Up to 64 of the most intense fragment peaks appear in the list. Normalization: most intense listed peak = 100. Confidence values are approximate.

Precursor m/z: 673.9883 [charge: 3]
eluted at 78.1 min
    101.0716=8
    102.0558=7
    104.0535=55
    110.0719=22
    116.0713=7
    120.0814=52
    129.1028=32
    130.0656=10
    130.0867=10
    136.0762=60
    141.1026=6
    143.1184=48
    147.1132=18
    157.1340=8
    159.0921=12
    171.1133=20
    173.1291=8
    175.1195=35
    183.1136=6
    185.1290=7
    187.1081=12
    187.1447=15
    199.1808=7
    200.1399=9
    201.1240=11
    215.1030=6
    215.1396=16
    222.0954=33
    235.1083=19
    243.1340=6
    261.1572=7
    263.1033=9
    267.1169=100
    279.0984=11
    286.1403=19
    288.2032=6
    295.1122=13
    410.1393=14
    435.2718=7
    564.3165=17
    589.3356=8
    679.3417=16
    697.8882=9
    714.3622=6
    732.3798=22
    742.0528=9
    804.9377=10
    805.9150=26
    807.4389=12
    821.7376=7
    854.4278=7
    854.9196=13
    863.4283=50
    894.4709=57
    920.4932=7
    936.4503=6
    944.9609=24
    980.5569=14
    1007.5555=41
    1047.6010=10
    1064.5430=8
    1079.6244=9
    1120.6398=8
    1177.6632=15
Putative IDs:
  MYDFDGNGLISKDEFIR: 0.99
Calculated monoisotopic mass: 2018.9408 Da; Mass error: +1.1 ppm; Bond coverage: 14 of 16; Protein match: Dual oxidase 1 (DUOX1, Q9NRD9); Position in protein: 862-878; Measured neutral mass: 2018.943 Da
Fragment ions:
267.1169	a2
136.0762	immonium Y
894.4709	y7
104.0535	immonium M
120.0814	immonium F
863.4283	y15 2+
143.1184	int(GL-CO)
1007.5555	y8
175.1195	y1
805.9150	y14 2+
944.9609	y16 2+
732.3798	y13 2+
171.1133	int(GL)
235.1083	int(DF-CO)
564.3165	y4
679.3417	y5
1177.6632	y10
410.1393	b3
295.1122	b2
854.9196	y15-NH3 2+
807.4389	y6
201.1240	int(IS)
279.0984	int(YD)
263.1033	int(DF)
589.3356	y10 2+
173.1291	int(IS-CO)
1120.6398	y9
435.2718	y3
102.0558	immonium E
854.4278	y15-H2O 2+
288.2032	y2
936.4503	y16-NH3 2+
183.1136	int(IS-H2O)

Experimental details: The biological material was derived from Homo sapiens. Experimental condition: material: bladder tissue; method: LC-MS/MS, Q Exactive HF. Digestion enzyme: trypsin. MS/MS fragmentation: HCD.